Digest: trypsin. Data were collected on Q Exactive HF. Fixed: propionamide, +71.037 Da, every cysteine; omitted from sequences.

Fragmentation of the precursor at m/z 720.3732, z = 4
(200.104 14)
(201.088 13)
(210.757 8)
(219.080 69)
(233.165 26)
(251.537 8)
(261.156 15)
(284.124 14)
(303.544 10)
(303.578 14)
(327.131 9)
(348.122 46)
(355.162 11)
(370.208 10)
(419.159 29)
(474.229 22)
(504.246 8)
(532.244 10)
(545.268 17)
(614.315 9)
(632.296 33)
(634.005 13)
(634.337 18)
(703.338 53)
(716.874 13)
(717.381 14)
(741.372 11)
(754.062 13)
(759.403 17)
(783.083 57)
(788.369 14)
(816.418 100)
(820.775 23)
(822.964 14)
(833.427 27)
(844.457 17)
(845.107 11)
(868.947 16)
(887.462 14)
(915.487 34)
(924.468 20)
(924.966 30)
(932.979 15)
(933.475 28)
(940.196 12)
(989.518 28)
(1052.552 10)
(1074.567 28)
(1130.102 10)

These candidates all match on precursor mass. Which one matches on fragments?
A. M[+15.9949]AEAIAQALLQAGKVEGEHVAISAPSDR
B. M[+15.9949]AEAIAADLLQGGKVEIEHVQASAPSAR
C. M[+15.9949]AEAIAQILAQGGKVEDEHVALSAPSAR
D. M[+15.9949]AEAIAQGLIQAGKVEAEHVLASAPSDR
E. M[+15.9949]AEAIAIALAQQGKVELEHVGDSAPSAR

(D)

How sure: 99%
Ion assignments: y4 (474.229), y5 +A (545.268), y6 +S (632.296), y7 +A (703.338), y8 +L (816.418), y9 +V (915.487), y10 +H (1052.552), y16++ (833.427), y17++ +A (868.947), y18++ +Q (932.979), y19++ +I (989.518), y21++ +GL (1074.567), y22+++ +Q (759.403), y23+++ +A (783.083), y24+++ +I (820.775), y25+++ +A (844.457), y26+++ +E (887.462), b2 +M[+15.9949]A (219.080), b3 +E (348.122), b4 +A (419.159), b5 +I (532.244), b8 +AQG (788.369), y18-NH3++ (924.468), b3-CH4SO (284.124), b4-CH4SO (355.162), a5 (504.246), int(AQ) (200.104), int(AE) (201.088), int(IAQG) (370.208), y18-NH3++ 13C (924.966), y18++ 13C (933.475)